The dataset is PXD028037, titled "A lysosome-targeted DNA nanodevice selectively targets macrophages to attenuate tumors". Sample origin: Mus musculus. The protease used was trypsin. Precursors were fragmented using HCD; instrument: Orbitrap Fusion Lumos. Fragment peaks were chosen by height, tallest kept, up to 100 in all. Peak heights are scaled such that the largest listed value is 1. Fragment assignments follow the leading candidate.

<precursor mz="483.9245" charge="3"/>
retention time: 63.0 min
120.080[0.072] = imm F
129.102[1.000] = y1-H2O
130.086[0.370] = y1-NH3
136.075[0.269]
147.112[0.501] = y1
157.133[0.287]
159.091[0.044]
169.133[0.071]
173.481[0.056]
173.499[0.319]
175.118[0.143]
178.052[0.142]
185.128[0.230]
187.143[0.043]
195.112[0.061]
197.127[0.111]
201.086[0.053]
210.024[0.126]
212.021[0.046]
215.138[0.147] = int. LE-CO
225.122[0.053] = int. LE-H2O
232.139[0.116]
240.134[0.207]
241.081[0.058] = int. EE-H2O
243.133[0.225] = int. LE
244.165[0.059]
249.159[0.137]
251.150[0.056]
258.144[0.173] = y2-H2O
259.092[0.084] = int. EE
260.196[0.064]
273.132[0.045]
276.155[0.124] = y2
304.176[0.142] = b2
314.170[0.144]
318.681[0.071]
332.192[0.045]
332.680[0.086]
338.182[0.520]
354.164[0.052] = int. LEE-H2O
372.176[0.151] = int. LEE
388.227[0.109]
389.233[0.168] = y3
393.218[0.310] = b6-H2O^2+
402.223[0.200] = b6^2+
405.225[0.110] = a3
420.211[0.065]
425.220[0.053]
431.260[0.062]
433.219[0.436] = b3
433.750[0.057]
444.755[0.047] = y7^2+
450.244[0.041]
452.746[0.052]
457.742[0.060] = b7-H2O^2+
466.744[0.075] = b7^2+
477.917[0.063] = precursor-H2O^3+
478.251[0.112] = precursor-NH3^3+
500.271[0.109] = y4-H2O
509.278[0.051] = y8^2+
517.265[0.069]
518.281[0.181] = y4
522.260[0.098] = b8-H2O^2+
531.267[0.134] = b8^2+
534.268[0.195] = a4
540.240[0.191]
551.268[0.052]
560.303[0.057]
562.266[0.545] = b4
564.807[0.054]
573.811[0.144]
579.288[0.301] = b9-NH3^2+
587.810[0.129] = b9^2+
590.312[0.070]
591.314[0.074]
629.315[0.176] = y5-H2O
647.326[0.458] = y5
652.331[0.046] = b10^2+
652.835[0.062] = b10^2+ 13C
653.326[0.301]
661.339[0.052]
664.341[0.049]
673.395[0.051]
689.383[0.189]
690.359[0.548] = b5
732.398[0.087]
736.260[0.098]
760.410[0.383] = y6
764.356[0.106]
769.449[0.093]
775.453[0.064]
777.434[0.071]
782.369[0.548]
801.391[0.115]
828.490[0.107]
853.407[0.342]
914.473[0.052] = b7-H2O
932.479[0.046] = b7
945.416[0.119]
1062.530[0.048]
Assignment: RFEEKLEELEK
Estimated confidence: confident, 99%
Other possibilities: nothing close
Elemental formula: C64H104N16O22
Mass error: +0.4 ppm
Intensity explained: 54%
Protein match: Antiviral innate immune response receptor RIG-I (Rigi, Q6Q899)
Protein positions: 590-600
Taxon: Mus musculus
Residues the ladder does not order: R1-F2